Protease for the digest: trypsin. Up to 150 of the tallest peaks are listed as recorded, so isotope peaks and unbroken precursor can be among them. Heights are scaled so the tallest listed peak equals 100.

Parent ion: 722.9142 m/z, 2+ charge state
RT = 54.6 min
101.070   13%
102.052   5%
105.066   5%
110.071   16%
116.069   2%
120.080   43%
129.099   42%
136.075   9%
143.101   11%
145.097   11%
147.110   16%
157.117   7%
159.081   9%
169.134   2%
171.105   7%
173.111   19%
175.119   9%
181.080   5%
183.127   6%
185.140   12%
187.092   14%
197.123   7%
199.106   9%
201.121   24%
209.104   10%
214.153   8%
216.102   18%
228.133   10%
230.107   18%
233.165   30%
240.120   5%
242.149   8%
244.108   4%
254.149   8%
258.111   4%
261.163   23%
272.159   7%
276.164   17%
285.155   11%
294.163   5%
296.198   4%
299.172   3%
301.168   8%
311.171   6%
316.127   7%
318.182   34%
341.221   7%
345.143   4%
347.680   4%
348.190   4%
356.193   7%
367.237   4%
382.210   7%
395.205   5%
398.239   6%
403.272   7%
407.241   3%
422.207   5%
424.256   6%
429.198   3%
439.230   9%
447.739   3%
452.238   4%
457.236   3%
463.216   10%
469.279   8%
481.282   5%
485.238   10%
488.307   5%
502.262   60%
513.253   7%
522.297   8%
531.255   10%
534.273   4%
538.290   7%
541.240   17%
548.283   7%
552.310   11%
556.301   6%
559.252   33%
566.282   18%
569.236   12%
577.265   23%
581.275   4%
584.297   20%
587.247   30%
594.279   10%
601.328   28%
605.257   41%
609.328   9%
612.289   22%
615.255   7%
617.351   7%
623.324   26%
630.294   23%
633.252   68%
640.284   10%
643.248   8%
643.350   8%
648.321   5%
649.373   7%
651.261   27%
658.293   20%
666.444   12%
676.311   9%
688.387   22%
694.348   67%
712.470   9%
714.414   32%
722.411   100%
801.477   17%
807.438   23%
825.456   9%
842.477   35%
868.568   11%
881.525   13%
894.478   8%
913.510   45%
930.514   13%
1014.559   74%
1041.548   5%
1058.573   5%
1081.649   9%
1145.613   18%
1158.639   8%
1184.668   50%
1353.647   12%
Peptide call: FLGLTAQLVPETR
Match probability: 99%
Chemical formula: C66H109N17O19 | Theoretical neutral mass: 1443.8086 Da | Precursor error: +3.7 ppm | Matched intensity: 30% | Backbone bonds with an ion: 11 of 12 | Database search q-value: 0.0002 | Measured neutral mass: 1443.814 Da
Ions assigned: 1014.559: y9; 502.262: y4; 1184.668: y11; 913.510: y8; 120.080: imm. F; 842.477: y7; 318.182: b3; 714.414: y6; 233.165: a2; 601.328: y5; 261.163: b2; 584.297: y5-NH3; 276.164: y2; 101.070: imm. Q; 485.238: y4-NH3; 175.119: y1; 825.456: y7-NH3; 254.149: GLT-H2O internal; 272.159: GLT internal; 649.373: y12++; 341.221: QLV internal
Apparently also in the isolation window: HAIETAAISQSQEIAEDLLK (3+, m/z 723.04): 209.104: b2; 488.307: y4; 617.351: y5; 688.387: y6; 694.348: b7; 801.477: y7; 807.438: b8; 930.514: y8; 1058.573: y9; 1145.613: y10